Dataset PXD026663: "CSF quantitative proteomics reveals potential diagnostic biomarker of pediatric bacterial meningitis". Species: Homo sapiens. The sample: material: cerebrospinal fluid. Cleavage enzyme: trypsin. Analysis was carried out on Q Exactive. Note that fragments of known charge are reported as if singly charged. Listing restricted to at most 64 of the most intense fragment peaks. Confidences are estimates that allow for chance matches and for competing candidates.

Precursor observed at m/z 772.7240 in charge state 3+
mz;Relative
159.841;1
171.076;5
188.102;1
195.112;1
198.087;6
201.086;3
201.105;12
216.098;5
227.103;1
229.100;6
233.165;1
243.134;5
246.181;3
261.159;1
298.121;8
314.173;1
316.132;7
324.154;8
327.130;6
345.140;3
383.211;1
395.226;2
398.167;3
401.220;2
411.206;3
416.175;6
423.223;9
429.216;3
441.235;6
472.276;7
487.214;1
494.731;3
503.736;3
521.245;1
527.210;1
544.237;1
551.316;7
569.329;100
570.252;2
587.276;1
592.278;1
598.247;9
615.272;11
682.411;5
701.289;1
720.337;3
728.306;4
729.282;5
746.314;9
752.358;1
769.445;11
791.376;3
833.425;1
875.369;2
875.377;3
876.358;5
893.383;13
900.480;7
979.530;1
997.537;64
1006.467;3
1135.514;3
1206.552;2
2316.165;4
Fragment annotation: 188.102 -> a2, 195.112 -> int PP, 198.087 -> b2-H2O, 201.086 -> int EA, 201.105 -> int PM-CO, 216.098 -> b2, 227.103 -> int PE, 229.100 -> int PM, 233.165 -> int FL-CO, 243.134 -> int LE, 246.181 -> y2, 261.159 -> int FL, 298.121 -> int PMS-H2O, 314.173 -> int LEA, 316.132 -> int PMS, 324.154 -> int PPE, 327.130 -> b3-H2O, 345.140 -> b3, 395.226 -> int SIPP, 398.167 -> b4-H2O, 416.175 -> b4, 423.223 -> int PPEV, 429.216 -> int IPMS, 472.276 -> y4, 487.214 -> b5, 521.245 -> int MFLE, 544.237 -> b6, 551.316 -> y5-H2O, 569.329 -> y5, 587.276 -> a7, 615.272 -> b7, 682.411 -> y6, 728.306 -> b8-H2O, 746.314 -> b8, 769.445 -> y7, 875.369 -> b9-H2O, 893.383 -> b9, 900.480 -> y8, 979.530 -> y9-H2O, 997.537 -> y9, 1006.467 -> b10, 1135.514 -> b11, 1206.552 -> b12, 2316.165 -> precursor
Putative IDs:
#1 [+57.0215]-GTEAAGAMFLEAIPMSIPPEVK [low, 55%]
#2 anything else [low, 45%]